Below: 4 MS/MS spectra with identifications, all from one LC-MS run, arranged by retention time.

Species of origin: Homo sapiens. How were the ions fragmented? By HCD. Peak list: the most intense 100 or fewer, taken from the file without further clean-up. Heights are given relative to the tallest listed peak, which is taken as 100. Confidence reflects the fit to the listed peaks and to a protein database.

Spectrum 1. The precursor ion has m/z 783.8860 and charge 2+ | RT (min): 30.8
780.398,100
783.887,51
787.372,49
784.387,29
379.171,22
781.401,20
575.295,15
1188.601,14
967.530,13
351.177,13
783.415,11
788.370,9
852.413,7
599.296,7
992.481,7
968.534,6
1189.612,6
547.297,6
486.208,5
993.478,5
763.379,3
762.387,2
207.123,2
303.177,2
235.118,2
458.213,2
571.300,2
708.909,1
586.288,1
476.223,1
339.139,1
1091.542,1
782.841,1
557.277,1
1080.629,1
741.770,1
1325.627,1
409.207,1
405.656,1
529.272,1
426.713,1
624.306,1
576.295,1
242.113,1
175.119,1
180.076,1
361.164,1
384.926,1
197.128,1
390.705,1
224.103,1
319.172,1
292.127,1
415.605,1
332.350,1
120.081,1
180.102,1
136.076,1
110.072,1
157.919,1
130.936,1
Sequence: SGPHPVPDPPGPEGAR
Certainty: high
Alternatives: none in contention
Modified residues: none | Species: Homo sapiens | Neutral mass: 1565.757 Da
Fragment assignments: 780.398 = y8; 783.887 = precursor++; 787.372 = b8; 784.387 = precursor++ isotope; 379.171 = b4; 781.401 = y8 isotope; 575.295 = b6; 1188.601 = y12; 351.177 = a4; 788.370 = b8 isotope; 992.481 = y10; 1189.612 = y12 isotope; 547.297 = a6; 993.478 = y10 isotope; 763.379 = y8-NH3; 762.387 = y8-H2O; 207.123 = PH-CO internal; 303.177 = y3; 235.118 = PH internal; 458.213 = b5-H2O; 586.288 = y6; 476.223 = b5; 1091.542 = y11; 557.277 = b6-H2O; 409.207 = PVPD internal; 529.272 = y5; 576.295 = b6 isotope; 242.113 = b3; 175.119 = y1; 361.164 = b4-H2O; 197.128 = PV internal; 390.705 = y8++; 224.103 = b3-H2O; 110.072 = imm H

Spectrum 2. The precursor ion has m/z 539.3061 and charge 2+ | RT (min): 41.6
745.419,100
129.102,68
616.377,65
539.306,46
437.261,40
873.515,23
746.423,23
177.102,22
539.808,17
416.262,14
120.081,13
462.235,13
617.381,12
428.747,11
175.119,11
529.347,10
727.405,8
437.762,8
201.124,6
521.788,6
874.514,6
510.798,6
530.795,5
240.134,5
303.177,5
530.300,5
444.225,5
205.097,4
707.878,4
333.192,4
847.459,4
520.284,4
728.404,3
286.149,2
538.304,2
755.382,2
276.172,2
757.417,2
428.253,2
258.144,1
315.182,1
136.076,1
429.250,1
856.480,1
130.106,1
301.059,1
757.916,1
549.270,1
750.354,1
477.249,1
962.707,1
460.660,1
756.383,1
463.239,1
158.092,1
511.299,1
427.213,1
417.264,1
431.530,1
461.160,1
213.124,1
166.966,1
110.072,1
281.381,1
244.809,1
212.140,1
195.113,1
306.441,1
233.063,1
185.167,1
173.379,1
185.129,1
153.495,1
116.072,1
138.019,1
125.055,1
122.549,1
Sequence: GFKESILQR
Certainty: high
Alternatives: none in contention
Modified residues: none | Species: Homo sapiens | Neutral mass: 1076.598 Da
Fragment assignments: 745.419 = y6; 616.377 = y5; 539.306 = precursor++; 437.261 = y7++; 873.515 = y7; 746.423 = y6 isotope; 177.102 = a2; 539.808 = precursor++ isotope; 416.262 = y3; 120.081 = imm F; 462.235 = b4; 617.381 = y5 isotope; 428.747 = y7-NH3++; 175.119 = y1; 529.347 = y4; 727.405 = y6-H2O; 437.762 = y7++ isotope; 201.124 = SI internal; 874.514 = y7 isotope; 510.798 = y8++; 530.795 = precursor-NH3++; 240.134 = KE-H2O internal; 303.177 = y2; 530.300 = precursor-H2O++; 444.225 = b4-H2O; 205.097 = b2; 333.192 = b3; 728.404 = y6-H2O isotope; 286.149 = y2-NH3; 276.172 = FK internal; 757.417 = b7-H2O; 428.253 = y7-H2O++; 258.144 = KE internal; 315.182 = b3-H2O; 429.250 = y7-NH3++ isotope; 549.270 = b5; 463.239 = b4 isotope; 158.092 = y1-NH3; 511.299 = y8++ isotope; 417.264 = y3 isotope

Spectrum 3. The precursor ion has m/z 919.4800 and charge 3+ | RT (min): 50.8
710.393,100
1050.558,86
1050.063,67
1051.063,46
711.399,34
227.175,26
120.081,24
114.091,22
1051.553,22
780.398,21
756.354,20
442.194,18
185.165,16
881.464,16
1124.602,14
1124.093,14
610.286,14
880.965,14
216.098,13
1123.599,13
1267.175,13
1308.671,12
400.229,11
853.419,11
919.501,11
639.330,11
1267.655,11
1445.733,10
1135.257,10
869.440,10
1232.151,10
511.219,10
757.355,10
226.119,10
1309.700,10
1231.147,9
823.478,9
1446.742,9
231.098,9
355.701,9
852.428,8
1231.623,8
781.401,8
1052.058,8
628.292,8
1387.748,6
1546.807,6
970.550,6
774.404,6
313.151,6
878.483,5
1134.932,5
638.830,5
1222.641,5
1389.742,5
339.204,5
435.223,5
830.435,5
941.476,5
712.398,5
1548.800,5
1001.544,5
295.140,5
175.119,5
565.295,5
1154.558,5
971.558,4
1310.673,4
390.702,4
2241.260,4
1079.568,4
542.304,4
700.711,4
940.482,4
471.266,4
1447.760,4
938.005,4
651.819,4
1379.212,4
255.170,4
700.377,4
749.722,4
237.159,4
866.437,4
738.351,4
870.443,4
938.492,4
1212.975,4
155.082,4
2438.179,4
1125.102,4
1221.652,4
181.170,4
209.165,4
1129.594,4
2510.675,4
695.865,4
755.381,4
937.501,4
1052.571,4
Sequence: [Gln->pyro-Glu]-QLASQFPGAITLTHSGGHFIPAAAPQR
Certainty: high
Alternatives: none in contention
Modified residues: cyclisation to pyroglutamate on the N-terminus | Species: Homo sapiens | Neutral mass: 2755.418 Da
Fragment assignments: 710.393 = y7; 1050.558 = y21++ isotope; 1050.063 = y21++; 1051.063 = y21++ 2nd isotope; 711.399 = y7 isotope; 120.081 = imm F; 881.464 = y17++ isotope; 1124.602 = y22++ 2nd isotope; 1124.093 = y22++ isotope; 880.965 = y17++; 216.098 = SQ internal; 1123.599 = y22++; 1308.671 = y13; 400.229 = y3; 1445.733 = y14; 226.119 = PQ internal; 1231.147 = y24++; 823.478 = y8; 1446.742 = y14 isotope; 355.701 = y7++; 1546.807 = y15; 970.550 = y9; 1222.641 = y24-NH3++; 339.204 = PGAI internal; 830.435 = y16++; 712.398 = y7 2nd isotope; 1001.544 = y20++; 175.119 = y1; 971.558 = y9 isotope; 1079.568 = b11-H2O; 542.304 = y5; 471.266 = y4; 938.005 = y18++ isotope; 738.351 = b7-NH3; 155.082 = PG internal; 1125.102 = y22++ 3rd isotope; 1221.652 = y12; 755.381 = b7; 937.501 = y18++

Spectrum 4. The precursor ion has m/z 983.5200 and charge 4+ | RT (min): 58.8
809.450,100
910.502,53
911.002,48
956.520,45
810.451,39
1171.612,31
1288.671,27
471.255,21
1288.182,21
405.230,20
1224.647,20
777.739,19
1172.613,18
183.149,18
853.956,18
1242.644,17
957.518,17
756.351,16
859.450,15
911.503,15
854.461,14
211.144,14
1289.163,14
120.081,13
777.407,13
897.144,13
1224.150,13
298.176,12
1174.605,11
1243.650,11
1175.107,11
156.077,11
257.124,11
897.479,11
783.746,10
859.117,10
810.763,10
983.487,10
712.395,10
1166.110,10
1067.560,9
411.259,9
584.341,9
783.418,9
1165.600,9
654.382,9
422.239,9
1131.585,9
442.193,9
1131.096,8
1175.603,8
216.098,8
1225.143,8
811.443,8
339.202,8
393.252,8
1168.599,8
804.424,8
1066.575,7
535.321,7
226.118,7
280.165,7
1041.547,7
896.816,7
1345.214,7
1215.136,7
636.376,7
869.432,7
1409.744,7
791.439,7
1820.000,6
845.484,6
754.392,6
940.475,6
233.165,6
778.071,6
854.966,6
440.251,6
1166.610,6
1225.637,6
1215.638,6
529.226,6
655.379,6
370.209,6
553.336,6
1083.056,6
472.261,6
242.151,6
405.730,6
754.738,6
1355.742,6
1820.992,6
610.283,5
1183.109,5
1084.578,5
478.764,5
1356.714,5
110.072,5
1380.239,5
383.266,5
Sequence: PLSLPSLHVFGDTDKVIPSQESVQLASQFPGAITLTH selected as M+1
Certainty: fairly high
Alternatives: none in contention
Modified residues: none | Species: Homo sapiens | Neutral mass: 3930.051 Da (M+1 peak)
Fragment assignments: 809.450 = y8; 910.502 = b17++; 911.002 = b17++ isotope; 956.520 = y9; 810.451 = y8 isotope; 1171.612 = y11; 471.255 = y4; 1288.182 = b24++; 405.230 = y8++; 1224.647 = b23++ isotope; 1172.613 = y11 isotope; 183.149 = a2; 853.956 = b16++; 1242.644 = y12; 957.518 = y9 isotope; 859.450 = b24+++ isotope; 911.503 = b17++ 2nd isotope; 854.461 = b16++ isotope; 211.144 = b2; 120.081 = imm F; 897.144 = b25+++ isotope; 1224.150 = b23++; 298.176 = b3; 1174.605 = b22++; 1243.650 = y12 isotope; 1175.107 = b22++ isotope; 156.077 = y1; 257.124 = y2; 897.479 = b25+++ 2nd isotope; 783.746 = b22+++ isotope; 859.117 = b24+++; 712.395 = y7; 1166.110 = b22-H2O++ isotope; 1067.560 = y10-NH3; 411.259 = b4; 584.341 = y5; 783.418 = b22+++; 1165.600 = b22-H2O++; 442.193 = PSQE internal; 1131.096 = b21++; 1175.603 = b22++ 2nd isotope; 216.098 = SQ internal; 1225.143 = b23++ 2nd isotope; 339.202 = PGAI internal; 393.252 = b4-H2O; 804.424 = b15++; 1066.575 = b20++; 226.118 = PGA internal; 280.165 = b3-H2O; 896.816 = b25+++; 1215.136 = b23-H2O++; 791.439 = y8-H2O; 1820.000 = b17; 845.484 = b8; 754.392 = b21+++; 854.966 = b16++ 2nd isotope; 440.251 = PGAIT internal; 1166.610 = b22-H2O++ 2nd isotope; 1225.637 = b23++ 3rd isotope; 1215.638 = b23-H2O++ isotope; 529.226 = PSQES internal; 370.209 = y3; 553.336 = PGAITL internal; 472.261 = y4 isotope; 242.151 = QL internal; 405.730 = y8++ isotope; 1355.742 = y13; 1820.992 = b17 isotope; 1084.578 = y10; 478.764 = y9++; 110.072 = imm H; 1380.239 = b26++; 383.266 = a4